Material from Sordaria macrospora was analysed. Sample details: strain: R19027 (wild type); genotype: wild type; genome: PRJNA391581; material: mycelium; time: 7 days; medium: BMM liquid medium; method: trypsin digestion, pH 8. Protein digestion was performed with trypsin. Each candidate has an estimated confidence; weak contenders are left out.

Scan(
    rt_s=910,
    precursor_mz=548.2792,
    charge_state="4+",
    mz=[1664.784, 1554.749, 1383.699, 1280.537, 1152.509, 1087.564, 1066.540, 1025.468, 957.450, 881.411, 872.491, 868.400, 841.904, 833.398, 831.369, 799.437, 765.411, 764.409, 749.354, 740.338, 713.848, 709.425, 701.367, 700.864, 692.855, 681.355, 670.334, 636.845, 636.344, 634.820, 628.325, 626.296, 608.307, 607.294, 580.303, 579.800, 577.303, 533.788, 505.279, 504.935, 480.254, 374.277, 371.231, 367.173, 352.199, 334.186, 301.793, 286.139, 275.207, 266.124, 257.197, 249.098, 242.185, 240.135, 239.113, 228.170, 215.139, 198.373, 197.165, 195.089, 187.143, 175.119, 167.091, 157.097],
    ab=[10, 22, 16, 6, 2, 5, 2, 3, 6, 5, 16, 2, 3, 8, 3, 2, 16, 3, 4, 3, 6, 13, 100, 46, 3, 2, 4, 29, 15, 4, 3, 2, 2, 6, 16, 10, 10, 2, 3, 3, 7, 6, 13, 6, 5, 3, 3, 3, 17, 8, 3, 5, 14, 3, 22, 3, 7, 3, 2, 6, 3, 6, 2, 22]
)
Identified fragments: b2 at 157.097, a3 at 242.185, y2-H2O at 257.197, y2 at 275.207, ITH-H2O internal at 334.186, ITH internal at 352.199, THQ internal at 367.173, b4 at 371.231, y3 at 374.277, ITHQ internal at 480.254, y8++ at 505.279, y9++ at 533.788, y10++ at 577.303, y17+++ at 607.294, y11-NH3++ at 626.296, y11++ at 634.820, b6 at 636.344, y12++ at 670.334, y6 at 709.425, y13++ at 713.848, b8 at 764.409, y16-NH3++ at 833.398, y16++ at 841.904, y7 at 872.491, y15 at 1554.749, y16-H2O at 1664.784
Candidate sequences:
1. GVITHQGASADSGHYTAYVKK (very strong, 99%)
Molecular formula: C96H148N28O31; Calculated monoisotopic mass: 2189.0865 Da; Explained intensity: 37%; Cleavages seen: 14 of 20; Source protein: Ubiquitin carboxyl-terminal hydrolase (SMACR_06800, A0A8S8ZPZ3); Protein's organism: Sordaria macrospora; Residues whose order the peaks leave open: G1-V2, I3-T4, G7-A8, T16-Y18